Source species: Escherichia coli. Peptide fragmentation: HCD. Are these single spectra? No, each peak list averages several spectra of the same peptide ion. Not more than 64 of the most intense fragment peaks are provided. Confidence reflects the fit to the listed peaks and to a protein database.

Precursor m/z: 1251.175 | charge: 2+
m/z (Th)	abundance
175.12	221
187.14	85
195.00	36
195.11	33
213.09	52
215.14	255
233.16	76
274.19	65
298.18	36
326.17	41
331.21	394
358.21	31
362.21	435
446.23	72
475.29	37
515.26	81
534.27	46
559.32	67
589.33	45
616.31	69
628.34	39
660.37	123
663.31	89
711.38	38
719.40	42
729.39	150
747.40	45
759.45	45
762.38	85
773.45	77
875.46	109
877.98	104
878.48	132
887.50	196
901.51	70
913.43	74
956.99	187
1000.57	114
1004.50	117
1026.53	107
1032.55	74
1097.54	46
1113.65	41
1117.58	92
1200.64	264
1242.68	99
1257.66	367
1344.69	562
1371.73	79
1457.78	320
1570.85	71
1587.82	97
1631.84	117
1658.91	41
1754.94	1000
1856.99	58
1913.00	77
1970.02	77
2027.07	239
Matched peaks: 175.12 y1 +R, 274.19 y2 +V, 331.21 y3 +G, 446.23 y4 +N[Deamidated], 559.32 y5 +L, 773.45 y7 +TL, 901.51 y8 +Q, 1032.55 y9 +M, 1200.64 y11 +PA, 1257.66 y12 +G, 1344.69 y13 +S, 1457.78 y14 +L, 729.39 y14 2+, 1570.85 y15 +L, 1754.94 y17 +PS, 877.98 y17 2+, 1913.00 y19 +GT, 1970.02 y20 +G, 2027.07 y21 +G, 215.14 b2 +TI, 362.21 b3 +F, 475.29 b4 +I, 589.33 b6 +GG, 747.40 b8 +GT, 628.34 b7-H2O, 187.14 a2, 719.40 a8, 298.18 internal PSL, 878.48 y17 2+ isotope
Rank 1: TIFIGGGTPSLLSGPAMQTLLN[Deamidated]GVR (prob. 60%) or TIFIGGGTPSLLSGPAMQTLLDGVR (prob. 40%)